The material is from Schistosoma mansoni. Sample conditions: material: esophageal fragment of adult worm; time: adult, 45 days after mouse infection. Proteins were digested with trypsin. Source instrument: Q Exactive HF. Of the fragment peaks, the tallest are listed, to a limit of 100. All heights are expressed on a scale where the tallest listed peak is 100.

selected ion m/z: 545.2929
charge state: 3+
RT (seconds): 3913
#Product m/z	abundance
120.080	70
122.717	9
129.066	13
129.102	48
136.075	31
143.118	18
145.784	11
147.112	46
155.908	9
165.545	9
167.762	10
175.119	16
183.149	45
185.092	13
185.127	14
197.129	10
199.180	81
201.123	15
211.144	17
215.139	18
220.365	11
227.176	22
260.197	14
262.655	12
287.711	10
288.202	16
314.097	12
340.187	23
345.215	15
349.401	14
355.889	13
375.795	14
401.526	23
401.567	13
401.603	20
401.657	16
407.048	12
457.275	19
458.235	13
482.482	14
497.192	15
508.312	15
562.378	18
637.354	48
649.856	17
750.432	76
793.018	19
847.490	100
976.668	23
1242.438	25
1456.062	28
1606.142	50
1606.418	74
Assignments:
ion	m/z
imm. F	120.080
y1-H2O	129.102
y1	147.112
a2	199.180
b2	227.176
y2	260.197
PIE internal	340.187
y4	508.312
y5	637.354
y6	750.432
y7	847.490
Sequence: LLDDTQTPIEFTIK
Estimated confidence: firm
Mods: none; Molecular formula: C74H120N16O25; Matched intensity: 41%; Backbone bonds with an ion: 7 of 13; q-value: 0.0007; Measured neutral mass: 1632.857 Da; Residues whose order the peaks leave open: D3-T7, F11-T12